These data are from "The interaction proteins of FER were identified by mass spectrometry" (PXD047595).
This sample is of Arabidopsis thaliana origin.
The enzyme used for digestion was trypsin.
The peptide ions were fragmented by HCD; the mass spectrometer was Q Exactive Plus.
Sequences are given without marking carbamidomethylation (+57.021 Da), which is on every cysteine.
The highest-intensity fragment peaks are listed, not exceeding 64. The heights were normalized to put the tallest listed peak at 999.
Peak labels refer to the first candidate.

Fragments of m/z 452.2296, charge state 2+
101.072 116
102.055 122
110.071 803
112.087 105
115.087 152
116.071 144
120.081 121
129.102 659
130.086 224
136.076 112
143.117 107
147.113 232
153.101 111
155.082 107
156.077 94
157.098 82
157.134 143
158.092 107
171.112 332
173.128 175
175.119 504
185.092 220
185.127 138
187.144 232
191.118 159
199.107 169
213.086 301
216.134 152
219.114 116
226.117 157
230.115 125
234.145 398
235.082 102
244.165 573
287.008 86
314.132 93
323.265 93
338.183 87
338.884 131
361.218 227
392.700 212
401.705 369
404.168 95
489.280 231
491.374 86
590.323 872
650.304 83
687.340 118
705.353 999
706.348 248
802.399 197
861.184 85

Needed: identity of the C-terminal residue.
That is arginine (R).

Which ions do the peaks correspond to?
101.07 immonium Q
112.09 immonium R-NH3
158.09 y1-NH3
171.11 a2
175.12 y1
199.11 b2
314.13 b3
361.22 y3
392.70 y7-H2O++
401.71 y7++
489.28 y4
590.32 y5
687.34 y6-H2O
705.35 y6
802.40 y7

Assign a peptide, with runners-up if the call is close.
1) TPDTQSVR (confident)